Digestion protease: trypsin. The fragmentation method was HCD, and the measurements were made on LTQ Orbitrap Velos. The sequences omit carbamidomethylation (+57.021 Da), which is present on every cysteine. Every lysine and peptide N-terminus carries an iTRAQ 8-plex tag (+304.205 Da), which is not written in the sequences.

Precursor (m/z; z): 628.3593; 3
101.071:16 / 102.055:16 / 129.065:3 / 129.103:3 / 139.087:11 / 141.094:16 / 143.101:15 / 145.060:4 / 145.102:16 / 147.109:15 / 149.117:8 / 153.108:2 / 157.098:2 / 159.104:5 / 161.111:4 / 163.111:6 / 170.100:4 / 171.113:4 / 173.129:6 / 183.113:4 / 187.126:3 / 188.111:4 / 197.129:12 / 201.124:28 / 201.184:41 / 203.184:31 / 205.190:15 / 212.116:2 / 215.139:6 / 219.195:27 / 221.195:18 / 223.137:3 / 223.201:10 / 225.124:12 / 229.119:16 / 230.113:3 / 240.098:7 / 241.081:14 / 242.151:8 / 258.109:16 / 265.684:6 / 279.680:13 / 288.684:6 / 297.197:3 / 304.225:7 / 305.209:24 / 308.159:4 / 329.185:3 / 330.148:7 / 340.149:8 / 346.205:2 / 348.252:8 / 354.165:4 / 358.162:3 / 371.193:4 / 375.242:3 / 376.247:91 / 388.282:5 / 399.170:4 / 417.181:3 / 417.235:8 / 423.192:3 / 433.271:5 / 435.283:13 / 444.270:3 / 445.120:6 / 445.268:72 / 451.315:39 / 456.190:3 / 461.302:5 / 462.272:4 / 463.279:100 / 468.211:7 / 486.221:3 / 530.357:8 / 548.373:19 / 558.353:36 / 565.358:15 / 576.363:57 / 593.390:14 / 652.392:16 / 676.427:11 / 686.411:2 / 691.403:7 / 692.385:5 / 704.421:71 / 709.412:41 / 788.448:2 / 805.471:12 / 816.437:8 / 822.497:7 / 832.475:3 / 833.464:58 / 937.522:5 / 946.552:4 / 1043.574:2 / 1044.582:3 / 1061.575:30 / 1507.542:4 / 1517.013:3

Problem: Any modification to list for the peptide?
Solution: Modifications to report: none.

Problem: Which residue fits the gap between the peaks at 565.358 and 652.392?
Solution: For a gap of 87.034, the match is serine (S), with residue mass 87.032.

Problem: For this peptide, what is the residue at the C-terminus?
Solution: K, that is, lysine.

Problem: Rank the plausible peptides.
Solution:
1) ASLQELDLGSNK (0.99)

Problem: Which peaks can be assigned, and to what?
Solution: 101.071: Imm-Q; 102.055: Imm-E; 145.060: GS internal; 171.113: LG internal; 173.129: SL-CO internal; 183.113: SL-H2O internal; 201.124: SL internal; 229.119: LD internal; 230.113: QE-CO internal; 240.098: QE-H2O internal; 242.151: LQ internal; 258.109: QE internal; 305.209: whole tag; 329.185: SLQ internal; 340.149: ELD-H2O internal; 346.205: y4-H2O^2; 348.252: a1; 358.162: ELD internal; 371.193: LQE internal; 376.247: b1; 435.283: a2; 445.268: b2-H2O; 451.315: y1; 463.279: b2; 486.221: QELD internal; 548.373: a3; 558.353: b3-H2O; 565.358: y2; 576.363: b3; 652.392: y3; 676.427: a4; 686.411: b4-H2O; 691.403: y4-H2O; 692.385: y4-NH3; 704.421: b4; 709.412: y4; 805.471: y5-NH3; 816.437: b5-NH3; 822.497: y5; 833.464: b5; 937.522: y6; 946.552: b6; 1061.575: b7

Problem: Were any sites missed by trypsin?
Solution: Zero missed sites.